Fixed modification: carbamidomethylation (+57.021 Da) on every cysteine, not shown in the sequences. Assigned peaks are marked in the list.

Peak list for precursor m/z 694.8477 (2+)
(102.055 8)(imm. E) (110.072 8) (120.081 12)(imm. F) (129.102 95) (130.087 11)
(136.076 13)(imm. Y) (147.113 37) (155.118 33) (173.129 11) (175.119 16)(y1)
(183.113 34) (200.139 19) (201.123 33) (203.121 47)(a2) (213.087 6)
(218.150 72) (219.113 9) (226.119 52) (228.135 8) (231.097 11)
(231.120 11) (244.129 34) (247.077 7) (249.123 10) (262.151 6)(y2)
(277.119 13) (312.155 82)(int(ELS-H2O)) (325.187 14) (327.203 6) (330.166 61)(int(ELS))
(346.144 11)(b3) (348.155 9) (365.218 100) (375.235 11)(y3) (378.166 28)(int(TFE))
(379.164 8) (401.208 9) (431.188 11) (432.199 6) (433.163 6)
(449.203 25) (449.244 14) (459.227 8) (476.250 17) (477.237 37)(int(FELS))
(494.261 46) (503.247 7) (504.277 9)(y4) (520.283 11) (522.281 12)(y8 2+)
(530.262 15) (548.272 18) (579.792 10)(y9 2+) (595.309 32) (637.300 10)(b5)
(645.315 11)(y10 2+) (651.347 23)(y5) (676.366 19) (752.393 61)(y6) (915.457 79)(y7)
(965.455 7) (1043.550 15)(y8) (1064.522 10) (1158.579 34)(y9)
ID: VMDKYTFELSR [99%]
Modified residues: none; Chemical formula: C62H97N15O19S; Precursor mass error: +0.2 ppm; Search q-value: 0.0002; Protein: Vitamin D-binding protein (GC, P02774); Species: Homo sapiens; Measured neutral mass: 1387.681 Da

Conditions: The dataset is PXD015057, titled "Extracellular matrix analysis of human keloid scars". The sample analysed here came from Homo sapiens. Protease used: trypsin. The instrument in this experiment was Q Exactive.